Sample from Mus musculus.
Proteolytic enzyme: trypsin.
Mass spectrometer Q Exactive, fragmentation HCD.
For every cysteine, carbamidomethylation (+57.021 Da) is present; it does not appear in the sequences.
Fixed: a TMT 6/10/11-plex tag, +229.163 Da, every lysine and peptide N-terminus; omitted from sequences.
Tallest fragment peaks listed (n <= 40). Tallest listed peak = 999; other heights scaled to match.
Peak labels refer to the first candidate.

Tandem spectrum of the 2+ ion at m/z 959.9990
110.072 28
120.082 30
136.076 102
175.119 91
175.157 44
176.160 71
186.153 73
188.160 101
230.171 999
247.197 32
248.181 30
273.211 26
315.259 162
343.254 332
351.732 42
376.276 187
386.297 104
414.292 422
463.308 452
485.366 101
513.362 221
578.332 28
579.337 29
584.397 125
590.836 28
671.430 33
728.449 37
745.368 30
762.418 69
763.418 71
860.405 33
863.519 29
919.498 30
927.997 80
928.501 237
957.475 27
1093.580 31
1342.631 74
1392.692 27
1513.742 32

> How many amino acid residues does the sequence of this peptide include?
A total of 14 residues.

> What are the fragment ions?
136.08 imm Y, 230.17 tag ion, 315.26 a(1), 343.25 b(1), 376.28 y(1), 386.30 a(2), 414.29 b(2), 463.31 y(2), 485.37 a(3), 513.36 b(3), 578.33 y(3), 584.40 b(4), 671.43 b(5), 728.45 b(6), 762.42 y(5)-CH4SO, 928.00 p-CH4SO^2+, 1093.58 b(9), 1342.63 y(11)-CH4SO, 1392.69 b(12)-CH4SO

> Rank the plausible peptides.
LAVASGYSDM[Oxidation]TDSK
Conf.: 99%
Alternative assignments: none in contention

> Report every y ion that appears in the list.
y1, y2 and y3.

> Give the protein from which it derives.
Probable E3 ubiquitin-protein ligase DTX2 (Dtx2, Q8R3P2), residues 416 to 429.